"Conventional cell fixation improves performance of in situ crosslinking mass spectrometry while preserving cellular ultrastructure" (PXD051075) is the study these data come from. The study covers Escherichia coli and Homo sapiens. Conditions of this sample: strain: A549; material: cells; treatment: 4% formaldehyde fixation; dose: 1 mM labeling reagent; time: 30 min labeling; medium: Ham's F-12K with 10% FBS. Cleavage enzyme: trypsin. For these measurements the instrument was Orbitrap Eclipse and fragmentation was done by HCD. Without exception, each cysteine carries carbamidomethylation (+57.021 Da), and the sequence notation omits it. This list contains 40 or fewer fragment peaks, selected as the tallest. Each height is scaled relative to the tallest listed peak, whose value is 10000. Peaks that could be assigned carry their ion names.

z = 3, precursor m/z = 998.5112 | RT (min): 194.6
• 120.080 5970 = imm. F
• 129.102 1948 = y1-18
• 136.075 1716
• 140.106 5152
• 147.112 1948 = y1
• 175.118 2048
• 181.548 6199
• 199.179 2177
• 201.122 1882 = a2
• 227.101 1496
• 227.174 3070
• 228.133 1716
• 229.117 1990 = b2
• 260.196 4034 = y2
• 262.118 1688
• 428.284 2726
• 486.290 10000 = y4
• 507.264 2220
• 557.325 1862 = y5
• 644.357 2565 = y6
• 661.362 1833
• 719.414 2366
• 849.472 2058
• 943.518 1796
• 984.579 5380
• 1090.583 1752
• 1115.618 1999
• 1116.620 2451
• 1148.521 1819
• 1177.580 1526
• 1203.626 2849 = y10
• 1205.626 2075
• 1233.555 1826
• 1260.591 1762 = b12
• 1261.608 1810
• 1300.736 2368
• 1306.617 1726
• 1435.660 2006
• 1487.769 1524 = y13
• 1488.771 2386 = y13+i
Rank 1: VEGTEPTTAFNLFVGNLNFNK(prop)SAPELK (very weak)